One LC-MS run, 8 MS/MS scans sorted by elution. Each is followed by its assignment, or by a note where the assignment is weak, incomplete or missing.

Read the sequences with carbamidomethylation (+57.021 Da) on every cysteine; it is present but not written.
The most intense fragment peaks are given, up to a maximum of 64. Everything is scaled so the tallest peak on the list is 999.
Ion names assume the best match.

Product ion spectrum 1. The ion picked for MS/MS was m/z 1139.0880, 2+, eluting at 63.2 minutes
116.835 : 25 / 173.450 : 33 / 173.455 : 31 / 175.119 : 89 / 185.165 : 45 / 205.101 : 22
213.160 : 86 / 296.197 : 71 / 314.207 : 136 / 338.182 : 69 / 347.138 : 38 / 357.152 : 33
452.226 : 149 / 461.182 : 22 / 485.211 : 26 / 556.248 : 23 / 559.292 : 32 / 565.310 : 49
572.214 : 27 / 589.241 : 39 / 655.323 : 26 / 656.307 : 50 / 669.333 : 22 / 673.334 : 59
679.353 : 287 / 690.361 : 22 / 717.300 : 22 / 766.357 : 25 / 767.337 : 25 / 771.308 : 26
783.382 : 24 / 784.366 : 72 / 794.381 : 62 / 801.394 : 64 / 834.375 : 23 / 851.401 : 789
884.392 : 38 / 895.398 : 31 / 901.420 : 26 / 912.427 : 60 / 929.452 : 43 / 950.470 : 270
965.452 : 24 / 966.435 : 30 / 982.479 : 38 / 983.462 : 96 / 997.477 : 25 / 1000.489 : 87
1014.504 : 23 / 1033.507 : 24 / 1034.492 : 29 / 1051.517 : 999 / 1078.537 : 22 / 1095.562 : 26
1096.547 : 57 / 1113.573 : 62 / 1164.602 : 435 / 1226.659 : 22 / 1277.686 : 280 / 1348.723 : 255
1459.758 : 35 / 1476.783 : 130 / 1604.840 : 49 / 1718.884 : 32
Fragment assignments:
m/z 175.119: y1 +R
m/z 338.182: y2 +Y
m/z 452.226: y3 +N
m/z 565.310: y4 +I
m/z 679.353: y5 +N
m/z 794.381: y6 +D
m/z 851.401: y7 +G
m/z 950.470: y8 +V
m/z 1051.517: y9 +T
m/z 1164.602: y10 +I
m/z 1277.686: y11 +L
m/z 1348.723: y12 +A
m/z 1476.783: y13 +Q
m/z 1604.840: y14 +Q
m/z 1718.884: y15 +N
m/z 982.479: y17++ +MN
m/z 213.160: b2 +VL
m/z 314.207: b3 +T
m/z 559.292: b5 +MN
m/z 673.334: b6 +N
m/z 801.394: b7 +Q
m/z 929.452: b8 +Q
m/z 1000.489: b9 +A
m/z 1113.573: b10 +L
m/z 1226.659: b11 +I
m/z 834.375: y7-NH3
m/z 1033.507: y9-H2O
m/z 1034.492: y9-NH3
m/z 1459.758: y13-NH3
m/z 296.197: b3-H2O
m/z 655.323: b6-H2O
m/z 656.307: b6-NH3
m/z 783.382: b7-H2O
m/z 784.366: b7-NH3
m/z 912.427: b8-NH3
m/z 983.462: b9-NH3
m/z 1095.562: b10-H2O
m/z 1096.547: b10-NH3
m/z 185.165: a2
m/z 347.138: internal TMN
m/z 357.152: internal NNQ
m/z 461.182: internal TMNN
m/z 485.211: internal NNQQ
Likeliest peptide: VLTMNNQQALITVGDNINYR (0.99)
Modifications: none; Intensity explained: 90%; Bonds covered: 17 of 19; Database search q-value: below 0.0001; Organism: Sulfurospirillum multivorans; Observed mass: 2276.161 Da

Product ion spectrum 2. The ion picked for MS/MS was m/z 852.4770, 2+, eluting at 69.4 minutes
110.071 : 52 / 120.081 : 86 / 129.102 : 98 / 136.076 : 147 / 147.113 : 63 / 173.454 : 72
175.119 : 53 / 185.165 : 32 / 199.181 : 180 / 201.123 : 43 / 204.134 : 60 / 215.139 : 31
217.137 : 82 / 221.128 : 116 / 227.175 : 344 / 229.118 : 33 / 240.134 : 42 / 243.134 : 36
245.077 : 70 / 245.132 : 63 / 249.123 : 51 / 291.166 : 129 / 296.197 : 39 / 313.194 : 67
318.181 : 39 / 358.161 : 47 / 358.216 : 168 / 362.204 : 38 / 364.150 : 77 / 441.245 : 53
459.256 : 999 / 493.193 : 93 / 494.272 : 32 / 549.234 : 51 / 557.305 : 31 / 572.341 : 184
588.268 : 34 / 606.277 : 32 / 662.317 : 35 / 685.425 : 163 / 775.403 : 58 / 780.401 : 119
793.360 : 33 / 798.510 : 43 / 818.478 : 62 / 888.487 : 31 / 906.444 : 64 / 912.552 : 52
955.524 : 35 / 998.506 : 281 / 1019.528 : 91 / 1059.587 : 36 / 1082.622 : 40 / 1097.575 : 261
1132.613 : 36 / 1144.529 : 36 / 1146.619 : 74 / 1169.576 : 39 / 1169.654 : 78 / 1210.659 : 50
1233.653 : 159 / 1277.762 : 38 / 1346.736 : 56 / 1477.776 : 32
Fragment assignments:
m/z 147.113: y1 +K
m/z 204.134: y2 +G
m/z 291.166: y3 +S
m/z 362.204: y4 +A
m/z 459.256: y5 +P
m/z 572.341: y6 +L
m/z 685.425: y7 +L
m/z 798.510: y8 +I
m/z 912.552: y9 +N
m/z 1059.587: y10 +M[Oxidation]
m/z 1146.619: y11 +S
m/z 1233.653: y12 +S
m/z 1346.736: y13 +L
m/z 1477.776: y14 +M
m/z 227.175: b2 +IL
m/z 358.216: b3 +M
m/z 906.444: b8
m/z 1019.528: b9 +I
m/z 1132.613: b10 +L
m/z 129.102: y1-H2O
m/z 441.245: y5-H2O
m/z 1082.622: y11-CH4SO
m/z 1169.654: y12-CH4SO
m/z 955.524: b9-CH4SO
m/z 199.181: a2
m/z 201.123: internal LS
m/z 217.137: internal LM-CO
m/z 245.132: internal LM
Likeliest peptide: ILMLSSM[Oxidation]NILLPASGK (0.99)
Modifications: oxidation on M7; Intensity explained: 59%; Bonds covered: 14 of 15; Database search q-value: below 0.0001; Organism: Sulfurospirillum multivorans; Observed mass: 1702.939 Da

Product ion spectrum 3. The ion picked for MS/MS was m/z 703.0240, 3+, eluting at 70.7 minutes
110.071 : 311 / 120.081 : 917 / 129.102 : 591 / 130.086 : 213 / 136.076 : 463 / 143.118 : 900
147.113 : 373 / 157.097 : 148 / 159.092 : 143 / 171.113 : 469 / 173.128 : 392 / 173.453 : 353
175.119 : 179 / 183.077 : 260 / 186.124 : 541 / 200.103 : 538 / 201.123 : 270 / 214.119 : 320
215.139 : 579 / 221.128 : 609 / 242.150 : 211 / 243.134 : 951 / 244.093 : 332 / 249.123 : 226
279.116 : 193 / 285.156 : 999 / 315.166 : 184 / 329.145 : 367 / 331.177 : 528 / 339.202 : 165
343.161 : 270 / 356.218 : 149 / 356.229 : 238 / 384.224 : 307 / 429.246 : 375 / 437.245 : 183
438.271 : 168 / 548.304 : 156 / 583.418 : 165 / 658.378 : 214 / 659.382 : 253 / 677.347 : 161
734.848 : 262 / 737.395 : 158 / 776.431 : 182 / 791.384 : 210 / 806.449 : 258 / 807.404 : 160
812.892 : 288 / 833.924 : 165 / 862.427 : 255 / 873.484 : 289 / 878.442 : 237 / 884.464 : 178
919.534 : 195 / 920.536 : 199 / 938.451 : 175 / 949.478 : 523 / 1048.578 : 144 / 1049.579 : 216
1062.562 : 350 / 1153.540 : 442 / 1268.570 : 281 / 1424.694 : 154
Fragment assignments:
m/z 147.113: y1 +K
m/z 548.304: y5
m/z 677.347: y6 +E
m/z 1153.540: y10
m/z 1424.694: y13 +SAI
m/z 200.103: b2 +AQ
m/z 329.145: b3 +E
m/z 129.102: y1-H2O
m/z 130.086: y1-NH3
m/z 183.077: b2-NH3
m/z 120.081: imm(F)
Likeliest peptide: AQEIIQSAIDDFVEGKTDK (0.90)
Modifications: none; Intensity explained: 20%; Bonds covered: 7 of 18; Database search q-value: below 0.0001; Organism: Sulfurospirillum multivorans; Observed mass: 2106.050 Da

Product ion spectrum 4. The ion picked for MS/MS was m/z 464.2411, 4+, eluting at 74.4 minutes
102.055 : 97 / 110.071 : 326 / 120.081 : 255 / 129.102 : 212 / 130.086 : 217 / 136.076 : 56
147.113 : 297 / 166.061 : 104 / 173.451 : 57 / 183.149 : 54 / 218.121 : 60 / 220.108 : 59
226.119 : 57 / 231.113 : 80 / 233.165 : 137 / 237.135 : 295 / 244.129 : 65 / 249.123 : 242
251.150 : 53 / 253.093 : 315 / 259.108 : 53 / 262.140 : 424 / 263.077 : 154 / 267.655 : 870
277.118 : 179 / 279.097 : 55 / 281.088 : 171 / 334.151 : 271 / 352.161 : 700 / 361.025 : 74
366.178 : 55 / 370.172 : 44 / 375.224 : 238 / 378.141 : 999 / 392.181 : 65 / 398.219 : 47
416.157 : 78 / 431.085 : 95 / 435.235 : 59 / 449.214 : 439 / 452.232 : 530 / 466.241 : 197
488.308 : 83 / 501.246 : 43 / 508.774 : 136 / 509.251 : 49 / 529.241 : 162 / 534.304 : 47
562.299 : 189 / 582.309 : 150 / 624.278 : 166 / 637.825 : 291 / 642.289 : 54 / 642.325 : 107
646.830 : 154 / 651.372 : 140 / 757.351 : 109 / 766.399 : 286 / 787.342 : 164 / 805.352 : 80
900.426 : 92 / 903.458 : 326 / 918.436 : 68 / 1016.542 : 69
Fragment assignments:
m/z 147.113: y1 +K
m/z 262.140: y2 +D
m/z 375.224: y3 +L
m/z 488.308: y4 +L
m/z 651.372: y5 +Y
m/z 766.399: y6 +D
m/z 903.458: y7 +H
m/z 452.232: y7++
m/z 1016.542: y8 +I
m/z 508.774: y8++
m/z 582.309: y9++ +F
m/z 646.830: y10++ +E
m/z 237.135: b2 +VH
m/z 352.161: b3 +D
m/z 449.214: b4 +P
m/z 562.299: b5 +I
m/z 129.102: y1-H2O
m/z 130.086: y1-NH3
m/z 244.129: y2-H2O
m/z 637.825: y10-H2O++
m/z 334.151: b3-H2O
m/z 534.304: a5
m/z 249.123: internal EF-CO
m/z 251.150: internal IH
m/z 253.093: internal HD
m/z 259.108: internal EF-H2O
m/z 277.118: internal EF
m/z 279.097: internal DY
m/z 366.178: internal IHD
m/z 392.181: internal DYL
m/z 398.219: internal FIH
m/z 416.157: internal HDY
m/z 529.241: internal IHDY
m/z 102.055: imm(E)
m/z 110.071: imm(H)
m/z 120.081: imm(F)
m/z 136.076: imm(Y)
Likeliest peptide: VHDPIEFIHDYLLDK (0.99)
Modifications: none; Intensity explained: 64%; Bonds covered: 13 of 14; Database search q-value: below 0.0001; Organism: Sulfurospirillum multivorans; Observed mass: 1852.935 Da

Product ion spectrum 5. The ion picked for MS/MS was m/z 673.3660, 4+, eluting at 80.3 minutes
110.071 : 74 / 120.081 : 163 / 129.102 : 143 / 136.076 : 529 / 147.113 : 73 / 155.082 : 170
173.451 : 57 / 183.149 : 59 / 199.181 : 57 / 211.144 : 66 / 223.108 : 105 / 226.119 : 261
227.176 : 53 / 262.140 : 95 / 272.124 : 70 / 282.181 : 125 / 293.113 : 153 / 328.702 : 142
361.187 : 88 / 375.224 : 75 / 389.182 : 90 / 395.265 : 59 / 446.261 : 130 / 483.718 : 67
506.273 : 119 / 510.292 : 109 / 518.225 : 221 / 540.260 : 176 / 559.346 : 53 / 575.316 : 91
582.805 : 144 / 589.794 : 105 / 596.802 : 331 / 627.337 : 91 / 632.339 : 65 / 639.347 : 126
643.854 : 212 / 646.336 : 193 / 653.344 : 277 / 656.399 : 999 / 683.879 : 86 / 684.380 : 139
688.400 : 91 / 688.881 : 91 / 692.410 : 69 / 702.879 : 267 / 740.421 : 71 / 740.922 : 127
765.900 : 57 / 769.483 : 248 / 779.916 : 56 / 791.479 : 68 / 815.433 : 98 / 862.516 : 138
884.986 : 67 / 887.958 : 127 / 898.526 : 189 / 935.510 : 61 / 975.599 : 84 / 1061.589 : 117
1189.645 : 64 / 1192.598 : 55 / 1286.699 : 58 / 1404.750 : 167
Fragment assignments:
m/z 147.113: y1 +K
m/z 262.140: y2 +D
m/z 375.224: y3 +L
m/z 446.261: y4 +A
m/z 559.346: y5 +L
m/z 656.399: y6 +P
m/z 328.702: y6++
m/z 769.483: y7 +I
m/z 898.526: y8 +E
m/z 1061.589: y9 +Y
m/z 1189.645: y11 +GA
m/z 1286.699: y12 +P
m/z 643.854: y12++
m/z 483.718: b9++
m/z 540.260: b10++ +L
m/z 1192.598: b11 +I
m/z 596.802: b11++
m/z 653.344: b12++ +L
m/z 1404.750: b13 +V
m/z 702.879: b13++
m/z 779.916: b15++ +PG
m/z 815.433: b16++ +A
m/z 129.102: y1-H2O
m/z 684.380: y13-H2O++
m/z 740.922: y14-H2O++
m/z 887.958: b17-H2O++
m/z 155.082: internal PG
m/z 183.149: internal IP-CO
m/z 199.181: internal LI-CO
m/z 211.144: internal IP
m/z 226.119: internal PGA
m/z 227.176: internal LI
m/z 282.181: internal PLA
m/z 293.113: internal YE
m/z 389.182: internal PGAY
m/z 395.265: internal IPLA
m/z 510.292: internal PLALD
m/z 518.225: internal PGAYE
m/z 110.071: imm(H)
m/z 136.076: imm(Y)
Likeliest peptide: HGGDEKNLDLILVPGAYEIPLALDK (0.99)
Modifications: none; Intensity explained: 74%; Bonds covered: 16 of 24; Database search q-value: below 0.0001; Organism: Sulfurospirillum multivorans; Observed mass: 2689.435 Da

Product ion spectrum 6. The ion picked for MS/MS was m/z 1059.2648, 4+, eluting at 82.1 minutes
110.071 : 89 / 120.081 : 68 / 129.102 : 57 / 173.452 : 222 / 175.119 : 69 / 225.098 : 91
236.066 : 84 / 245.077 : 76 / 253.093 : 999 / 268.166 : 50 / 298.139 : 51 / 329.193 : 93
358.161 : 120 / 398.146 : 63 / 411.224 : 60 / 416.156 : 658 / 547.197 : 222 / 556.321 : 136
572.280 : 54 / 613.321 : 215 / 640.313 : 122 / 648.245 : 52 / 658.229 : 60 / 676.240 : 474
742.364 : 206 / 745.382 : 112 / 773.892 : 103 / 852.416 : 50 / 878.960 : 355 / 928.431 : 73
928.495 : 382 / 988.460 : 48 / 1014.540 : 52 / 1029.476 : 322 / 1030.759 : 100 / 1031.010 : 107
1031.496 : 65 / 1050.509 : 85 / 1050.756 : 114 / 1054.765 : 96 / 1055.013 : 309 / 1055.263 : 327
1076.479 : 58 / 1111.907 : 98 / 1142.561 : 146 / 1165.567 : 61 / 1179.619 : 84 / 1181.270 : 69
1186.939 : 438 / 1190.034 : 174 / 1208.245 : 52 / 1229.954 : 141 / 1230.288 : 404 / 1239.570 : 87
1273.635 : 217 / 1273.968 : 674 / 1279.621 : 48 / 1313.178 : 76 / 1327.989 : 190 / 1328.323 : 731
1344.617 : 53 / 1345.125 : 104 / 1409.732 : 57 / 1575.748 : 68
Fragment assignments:
m/z 175.119: y1 +R
m/z 613.321: y5
m/z 742.364: y6 +E
m/z 928.431: y8 +AD
m/z 1029.476: y9 +T
m/z 1142.561: y10 +I
m/z 1279.621: y11 +H
m/z 640.313: y11++
m/z 745.382: y13++ +PL
m/z 773.892: y14++ +G
m/z 878.960: y16++ +PL
m/z 928.495: y17++ +V
m/z 1186.939: y32+++
m/z 1229.954: y33+++ +E
m/z 1273.635: y34+++ +M
m/z 1327.989: y35+++ +Y
m/z 253.093: b2 +DH
m/z 416.156: b3 +Y
m/z 547.197: b4 +M
m/z 676.240: b5 +E
m/z 1190.034: b20++
m/z 1239.570: b21++ +V
m/z 1031.496: b27+++
m/z 398.146: b3-H2O
m/z 658.229: b5-H2O
m/z 225.098: a2
m/z 648.245: a5
m/z 1054.765: prec-H2O++++
m/z 1055.013: prec-NH3++++
m/z 245.077: internal DE
m/z 268.166: internal PLG
m/z 110.071: imm(H)
m/z 120.081: imm(F)
m/z 1055.263: prec-NH3++++ 13C
m/z 1230.288: y33+++ 13C
m/z 1273.968: y34+++ 13C
m/z 1328.323: y35+++ 13C
Likeliest peptide: DHYMEPEYEFLRPEGSGIIDVPLGPLHITADEPGHFR (0.90)
Modifications: none; Intensity explained: 80%; Bonds covered: 15 of 36; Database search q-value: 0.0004; Organism: Sulfurospirillum multivorans; Observed mass: 4233.030 Da

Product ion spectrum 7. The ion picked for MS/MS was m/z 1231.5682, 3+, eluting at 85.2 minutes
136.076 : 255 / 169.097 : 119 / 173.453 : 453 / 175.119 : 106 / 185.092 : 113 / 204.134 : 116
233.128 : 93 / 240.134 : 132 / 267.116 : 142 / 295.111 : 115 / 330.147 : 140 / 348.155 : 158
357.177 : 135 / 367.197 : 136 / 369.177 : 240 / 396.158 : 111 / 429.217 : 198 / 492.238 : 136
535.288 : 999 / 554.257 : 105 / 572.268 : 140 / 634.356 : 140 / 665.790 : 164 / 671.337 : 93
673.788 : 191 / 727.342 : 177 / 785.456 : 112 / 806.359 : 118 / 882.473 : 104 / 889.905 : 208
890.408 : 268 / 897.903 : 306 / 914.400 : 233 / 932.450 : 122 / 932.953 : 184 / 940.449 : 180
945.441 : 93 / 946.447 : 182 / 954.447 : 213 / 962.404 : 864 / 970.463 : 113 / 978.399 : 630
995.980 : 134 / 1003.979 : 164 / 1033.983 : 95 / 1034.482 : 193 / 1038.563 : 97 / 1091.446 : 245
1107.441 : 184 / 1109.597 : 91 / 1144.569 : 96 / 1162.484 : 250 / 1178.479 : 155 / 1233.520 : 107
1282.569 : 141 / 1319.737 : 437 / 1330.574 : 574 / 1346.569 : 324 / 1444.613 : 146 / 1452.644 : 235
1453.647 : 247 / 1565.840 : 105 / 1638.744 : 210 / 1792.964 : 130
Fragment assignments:
m/z 175.119: y1 +R
m/z 492.238: y3 +MW
m/z 962.404: y7
m/z 1091.446: y8 +E
m/z 1162.484: y9 +A
m/z 1233.520: y10 +A
m/z 1330.574: y11 +P
m/z 665.790: y11++
m/z 1444.613: y12 +N
m/z 185.092: b2 +SP
m/z 348.155: b3 +Y
m/z 897.903: b16++
m/z 954.447: b17++ +L
m/z 1003.979: b18++ +V
m/z 1033.983: y18-H2O++
m/z 330.147: b3-H2O
m/z 945.441: b17-H2O++
m/z 240.134: internal PAA
m/z 357.177: internal LEN
m/z 369.177: internal PAAE
m/z 136.076: imm(Y)
m/z 1034.482: y18-H2O++ 13C
Likeliest peptide: SPYSM[Oxidation]DANLLHISYEGLVLENPAAEPEEDMWR (0.90)
Modifications: oxidation on M5; Intensity explained: 37%; Bonds covered: 13 of 31; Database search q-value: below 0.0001; Organism: Sulfurospirillum multivorans; Observed mass: 3691.683 Da
Probable co-eluting peptide: GNADTIVGGIM[Oxidation]VPIAGVTFVPYAGK (2+, m/z 1232.15): y2 204.134, y5 535.288, b6 572.268, y6 634.356, b7 671.337, y8 882.473, y10 1038.563, y11 1109.597, b12 1144.569, y13 1319.737, y15 1565.840, y18 1792.964

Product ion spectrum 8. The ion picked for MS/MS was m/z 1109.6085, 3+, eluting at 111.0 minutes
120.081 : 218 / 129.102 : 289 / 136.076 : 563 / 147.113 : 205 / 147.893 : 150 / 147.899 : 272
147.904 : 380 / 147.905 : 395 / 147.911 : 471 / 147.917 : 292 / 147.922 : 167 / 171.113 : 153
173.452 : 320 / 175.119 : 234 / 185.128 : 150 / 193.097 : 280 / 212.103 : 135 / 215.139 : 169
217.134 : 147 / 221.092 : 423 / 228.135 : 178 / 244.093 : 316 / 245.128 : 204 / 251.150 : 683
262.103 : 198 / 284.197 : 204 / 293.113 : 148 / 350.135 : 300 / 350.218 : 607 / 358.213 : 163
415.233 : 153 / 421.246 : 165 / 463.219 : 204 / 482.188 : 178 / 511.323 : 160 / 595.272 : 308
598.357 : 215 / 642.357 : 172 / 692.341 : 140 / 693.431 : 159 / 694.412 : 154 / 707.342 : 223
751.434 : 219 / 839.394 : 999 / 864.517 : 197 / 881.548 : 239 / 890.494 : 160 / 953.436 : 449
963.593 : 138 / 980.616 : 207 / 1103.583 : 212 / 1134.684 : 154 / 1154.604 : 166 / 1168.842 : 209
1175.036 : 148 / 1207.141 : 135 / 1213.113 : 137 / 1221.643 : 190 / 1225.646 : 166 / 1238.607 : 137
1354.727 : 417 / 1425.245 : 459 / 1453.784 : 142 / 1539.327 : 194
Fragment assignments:
m/z 175.119: y1 +R
m/z 642.357: y5
m/z 1425.245: y24++
m/z 251.150: b2 +LH
m/z 350.218: b3 +V
m/z 136.076: imm(Y)
Likeliest peptide: LHVKPYEEALASVLWHLEINQTLPQLER (0.60); none of these (0.40)
Observed mass: 3325.804 Da

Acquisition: Organisms in this study: Sulfurospirillum multivorans and Sulfurospirillum cavolei NBRC 109482. Sample details: material: cells; extract: crude extract, short SDS gel cleanup. Digestion was done with trypsin. Fragmentation was carried out by HCD, with Orbitrap Fusion as the instrument.